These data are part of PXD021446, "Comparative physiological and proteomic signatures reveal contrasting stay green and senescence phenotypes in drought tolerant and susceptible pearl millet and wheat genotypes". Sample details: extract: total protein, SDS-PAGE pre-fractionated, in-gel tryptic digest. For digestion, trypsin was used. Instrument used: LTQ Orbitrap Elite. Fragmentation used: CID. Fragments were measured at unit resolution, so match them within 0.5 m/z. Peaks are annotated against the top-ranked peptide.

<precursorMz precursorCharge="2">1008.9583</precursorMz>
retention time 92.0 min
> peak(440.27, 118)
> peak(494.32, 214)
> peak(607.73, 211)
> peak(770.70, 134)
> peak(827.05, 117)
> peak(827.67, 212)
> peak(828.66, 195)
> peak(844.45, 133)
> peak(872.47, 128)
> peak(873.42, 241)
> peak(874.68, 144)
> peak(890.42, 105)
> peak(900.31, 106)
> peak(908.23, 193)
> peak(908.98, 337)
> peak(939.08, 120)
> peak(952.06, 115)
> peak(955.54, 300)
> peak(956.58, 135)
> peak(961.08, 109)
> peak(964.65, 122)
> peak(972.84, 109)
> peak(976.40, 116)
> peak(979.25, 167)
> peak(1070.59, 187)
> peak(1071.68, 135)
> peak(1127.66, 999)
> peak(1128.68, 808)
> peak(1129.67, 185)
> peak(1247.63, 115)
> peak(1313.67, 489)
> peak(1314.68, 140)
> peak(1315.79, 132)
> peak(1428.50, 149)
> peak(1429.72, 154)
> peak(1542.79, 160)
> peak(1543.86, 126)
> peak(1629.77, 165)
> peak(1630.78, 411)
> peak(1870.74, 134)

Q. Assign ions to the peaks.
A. 494.32 y4 | 770.70 y6 | 827.67 y7 | 955.54 y8 | 1070.59 y9 | 1127.66 y10 | 1313.67 y11 | 1428.50 y12 | 1542.79 y13 | 1629.77 y14 | 952.06 y16^2+ | 890.42 b7 | 1247.63 b11 | 1870.74 b16 | 872.47 b7-H2O | 873.42 b7-NH3 | 956.58 y8 isotope | 1071.68 y9 isotope | 1128.68 y10 isotope | 1314.68 y11 isotope | 1543.86 y13 isotope

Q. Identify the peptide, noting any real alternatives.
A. NSWSNDWGDQGYIYLAK, secure, 99%

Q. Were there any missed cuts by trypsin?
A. Missed cleavages: none.

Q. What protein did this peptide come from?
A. Peptidase C1A papain C-terminal domain-containing protein (LOC123074289, A0A3B6GTM4, Triticum aestivum), residues 323 to 339 (shared; other genes: 7).

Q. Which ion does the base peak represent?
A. The ion observed at m/z 1127.66 is y10. It represents the last 10 residues (GDQGYIYLAK), charge 1+.

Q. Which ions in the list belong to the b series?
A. b7, b11 and b16.